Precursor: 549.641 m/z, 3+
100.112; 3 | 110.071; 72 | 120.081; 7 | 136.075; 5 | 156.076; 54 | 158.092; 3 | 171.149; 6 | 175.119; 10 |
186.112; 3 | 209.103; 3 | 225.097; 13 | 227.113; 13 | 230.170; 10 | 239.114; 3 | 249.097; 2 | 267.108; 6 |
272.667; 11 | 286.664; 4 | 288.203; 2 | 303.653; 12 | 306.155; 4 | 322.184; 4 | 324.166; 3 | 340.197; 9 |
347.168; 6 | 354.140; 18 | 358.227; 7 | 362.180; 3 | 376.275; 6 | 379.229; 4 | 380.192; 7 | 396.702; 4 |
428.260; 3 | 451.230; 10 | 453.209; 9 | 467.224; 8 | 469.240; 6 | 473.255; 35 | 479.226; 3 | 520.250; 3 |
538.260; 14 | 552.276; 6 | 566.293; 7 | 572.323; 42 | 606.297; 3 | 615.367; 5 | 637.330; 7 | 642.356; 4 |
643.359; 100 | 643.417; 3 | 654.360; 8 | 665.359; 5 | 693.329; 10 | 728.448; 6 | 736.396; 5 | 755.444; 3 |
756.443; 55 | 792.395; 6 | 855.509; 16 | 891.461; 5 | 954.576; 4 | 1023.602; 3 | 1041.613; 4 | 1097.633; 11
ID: (+229.16)-QDVAIVVSHELAH (confidence 99%)
PTMs: a TMT 6/10/11-plex tag on the N-terminus
Formula: C70[13C]4H120N19[15N]O22
Share of listed intensity explained: 81%
Cleavages seen: 12 of 12
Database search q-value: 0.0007
From protein: Aminopeptidase (NEMVEDRAFT_v1g613, A7T1A0)
Protein positions: 298-310
Precursor neutral mass: 1645.901 Da
Fragment annotation: [(110.07, "Imm-H"), (156.08, "y1+"), (209.10, "y2-H2O+"), (225.10, "internal-SH"), (227.11, "y2+"), (230.17, "whole tag"), (239.11, "internal-HE-CO"), (249.10, "internal-HE-H2O"), (267.11, "internal-HE"), (303.65, "y5++"), (306.16, "internal-VSH-H2O"), (322.18, "y3-H2O+"), (324.17, "internal-VSH"), (340.20, "y3+"), (347.17, "y6++"), (354.14, "internal-SHE"), (358.23, "b1+"), (362.18, "internal-HEL-H2O"), (380.19, "internal-HEL"), (396.70, "y7++"), (451.23, "y4-H2O+"), (453.21, "internal-VSHE"), (467.22, "internal-SHEL"), (469.24, "y4+"), (473.26, "b2+"), (572.32, "b3+"), (606.30, "y5+"), (615.37, "a4+"), (643.36, "b4+"), (654.36, "b10++"), (693.33, "y6+"), (728.45, "a5+"), (756.44, "b5+"), (792.40, "y7+"), (855.51, "b6+"), (891.46, "y8+"), (954.58, "b7+"), (1023.60, "b8-H2O+"), (1041.61, "b8+")]

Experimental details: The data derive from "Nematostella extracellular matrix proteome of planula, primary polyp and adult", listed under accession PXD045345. Origin (species): Nematostella vectensis. Sample details: material: decellularized mesoglea (extracellular matrix). Cleavage enzyme: trypsin. Note that the instrument was Q Exactive.